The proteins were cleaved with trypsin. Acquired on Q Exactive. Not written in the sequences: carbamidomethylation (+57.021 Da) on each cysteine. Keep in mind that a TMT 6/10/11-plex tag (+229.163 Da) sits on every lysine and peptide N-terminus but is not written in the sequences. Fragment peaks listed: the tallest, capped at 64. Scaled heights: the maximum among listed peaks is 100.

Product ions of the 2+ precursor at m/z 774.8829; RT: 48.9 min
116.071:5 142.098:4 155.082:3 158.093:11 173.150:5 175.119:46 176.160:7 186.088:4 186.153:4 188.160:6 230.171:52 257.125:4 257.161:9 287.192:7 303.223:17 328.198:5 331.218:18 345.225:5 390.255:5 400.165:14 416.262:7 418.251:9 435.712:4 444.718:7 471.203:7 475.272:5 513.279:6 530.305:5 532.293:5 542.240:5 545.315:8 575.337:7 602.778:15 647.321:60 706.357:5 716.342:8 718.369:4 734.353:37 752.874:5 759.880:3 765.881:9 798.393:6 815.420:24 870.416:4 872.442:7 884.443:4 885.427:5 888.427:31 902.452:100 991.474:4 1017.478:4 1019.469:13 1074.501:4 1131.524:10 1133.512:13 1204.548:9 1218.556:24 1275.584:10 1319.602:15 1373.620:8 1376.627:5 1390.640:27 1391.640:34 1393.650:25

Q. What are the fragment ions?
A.
175.119: y1
345.225: y3
416.262: y4
530.305: y5
718.369: y7
815.420: y8
902.452: y9
1017.478: y10
1074.501: y11
1131.524: y12
1218.556: y13
331.218: b1
418.251: b2
475.272: b3
532.293: b4
647.321: b5
734.353: b6
888.427: b8
1019.469: b9
1133.512: b10
1204.548: b11
1275.584: b12
158.093: y1-NH3
257.161: y2-NH3
328.198: y3-NH3
513.279: y5-NH3
798.393: y8-NH3
884.443: y9-H2O
885.427: y9-NH3
716.342: b6-H2O
870.416: b8-H2O
303.223: a1
390.255: a2
706.357: a6
991.474: a9
765.881: precursor-H2O²⁺
155.082: internal-PG
186.088: internal-NA
257.125: internal-NAA
400.165: internal-PGMN
471.203: internal-PGMNA
542.240: internal-PGMNAA
230.171: intact tag

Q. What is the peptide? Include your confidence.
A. {"TSGGDSPGMNAAVR": "near certain, 99%"}

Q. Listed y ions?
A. y1, y3, y4, y5, y7, y8, y9, y10, y11, y12 and y13.

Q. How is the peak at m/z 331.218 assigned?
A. The peak at m/z 331.218 belongs to b1, i.e. the first residue (T), charge 1+.